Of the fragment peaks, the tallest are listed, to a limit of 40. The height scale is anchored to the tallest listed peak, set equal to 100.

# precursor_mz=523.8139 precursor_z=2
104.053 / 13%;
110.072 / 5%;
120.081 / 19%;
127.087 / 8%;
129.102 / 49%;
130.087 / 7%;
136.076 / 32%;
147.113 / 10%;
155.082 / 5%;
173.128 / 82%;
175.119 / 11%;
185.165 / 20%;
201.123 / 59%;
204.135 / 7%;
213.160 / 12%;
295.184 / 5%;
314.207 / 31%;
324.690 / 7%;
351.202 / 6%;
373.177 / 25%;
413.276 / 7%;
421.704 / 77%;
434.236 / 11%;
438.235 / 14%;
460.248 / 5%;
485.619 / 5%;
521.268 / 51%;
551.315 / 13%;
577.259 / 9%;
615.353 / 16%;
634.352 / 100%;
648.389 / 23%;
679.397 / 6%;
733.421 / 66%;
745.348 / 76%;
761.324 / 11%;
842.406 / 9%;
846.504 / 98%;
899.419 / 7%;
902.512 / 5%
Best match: TVLVLSSATR
Match probability: 99%
Alternative assignments: none
Modifications: none
Molecular formula: C45H83N13O15
Theoretical neutral mass: 1045.6132 Da
Share of listed intensity explained: 54%
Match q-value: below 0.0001
Source protein: beta-galactosidase (Amuc_0824, B2UQC2)
Organism: Akkermansia muciniphila
Neutral mass: 1045.613 Da
Residues the ladder does not order: T1-V2, S7-T9
Labelled peaks:
104.053 / 13% <?>;
110.072 / 5% <?>;
120.081 / 19% <?>;
127.087 / 8% <?>;
129.102 / 49% <?>;
130.087 / 7% <?>;
136.076 / 32% <?>;
147.113 / 10% <?>;
155.082 / 5% <?>;
173.128 / 82% <a2>;
175.119 / 11% <y1>;
185.165 / 20% <internal VL-CO>;
201.123 / 59% <b2>;
204.135 / 7% <?>;
213.160 / 12% <internal VL>;
295.184 / 5% <?>;
314.207 / 31% <b3>;
324.690 / 7% <?>;
351.202 / 6% <?>;
373.177 / 25% <?>;
413.276 / 7% <b4>;
421.704 / 77% <?>;
434.236 / 11% <y4>;
438.235 / 14% <?>;
460.248 / 5% <?>;
485.619 / 5% <?>;
521.268 / 51% <y5>;
551.315 / 13% <?>;
577.259 / 9% <?>;
615.353 / 16% <?>;
634.352 / 100% <y6>;
648.389 / 23% <?>;
679.397 / 6% <?>;
733.421 / 66% <y7>;
745.348 / 76% <?>;
761.324 / 11% <?>;
842.406 / 9% <?>;
846.504 / 98% <y8>;
899.419 / 7% <?>;
902.512 / 5% <?>
Likely co-fragmented peptide: MGNKESNYPLSFGK, charge 3, m/z 524.59; its peaks: y1 147.113, y2 204.135, y3 351.202, y4 438.235, y5 551.315, b7 761.324

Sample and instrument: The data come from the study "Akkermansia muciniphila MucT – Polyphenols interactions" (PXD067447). In terms of species, the sample is from Akkermansia muciniphila ATCC BAA-835. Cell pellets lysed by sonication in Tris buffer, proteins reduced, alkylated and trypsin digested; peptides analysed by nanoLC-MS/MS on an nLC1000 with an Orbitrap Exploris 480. Recorded for this sample: strain: MucT (ATCC BAA-835); material: cells; medium: basal medium; treatment: vehicle control; time: 12 h. Protease for the digest: trypsin. Spectra were recorded on Orbitrap Exploris 480 using HCD fragmentation.